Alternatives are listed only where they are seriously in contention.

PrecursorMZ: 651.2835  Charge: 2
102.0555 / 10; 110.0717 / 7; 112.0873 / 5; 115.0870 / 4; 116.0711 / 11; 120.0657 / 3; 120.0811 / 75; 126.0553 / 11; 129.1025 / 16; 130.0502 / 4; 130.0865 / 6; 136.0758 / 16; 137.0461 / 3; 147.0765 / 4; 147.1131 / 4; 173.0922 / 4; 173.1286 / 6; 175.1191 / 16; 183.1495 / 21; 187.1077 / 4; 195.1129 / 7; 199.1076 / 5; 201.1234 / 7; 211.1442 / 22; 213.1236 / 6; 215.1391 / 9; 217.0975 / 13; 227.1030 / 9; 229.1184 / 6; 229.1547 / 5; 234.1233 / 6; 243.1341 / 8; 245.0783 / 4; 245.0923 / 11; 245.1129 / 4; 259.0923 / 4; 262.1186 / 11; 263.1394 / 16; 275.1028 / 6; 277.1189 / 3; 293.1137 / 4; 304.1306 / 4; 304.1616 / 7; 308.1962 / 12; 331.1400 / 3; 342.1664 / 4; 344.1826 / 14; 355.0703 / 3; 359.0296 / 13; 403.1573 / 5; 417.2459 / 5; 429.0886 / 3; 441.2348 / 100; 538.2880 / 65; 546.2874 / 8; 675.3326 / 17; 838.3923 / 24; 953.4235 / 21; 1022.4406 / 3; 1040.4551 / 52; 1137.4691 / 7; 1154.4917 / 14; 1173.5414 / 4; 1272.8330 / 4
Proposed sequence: FNSDYEEIER 99%
Mods: none
Formula: C56H80N14O22
Share of listed intensity explained: 40%
Termini: one end was not made by the enzyme
What each peak is:
102.0555 immonium E
112.0873 immonium R-NH3
120.0811 immonium F
136.0758 immonium Y
175.1191 y1
234.1233 a2
245.0923 b2-NH3
262.1186 b2
304.1616 y2
331.1400 b3-H2O
417.2459 y3
546.2874 y4
675.3326 y5
838.3923 y6
953.4235 y7
1022.4406 y8-H2O
1040.4551 y8
1137.4691 y9-NH3
1154.4917 y9

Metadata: Enzymatic digestion was performed using trypsin. The mass spectrometer used for acquisition was Q Exactive.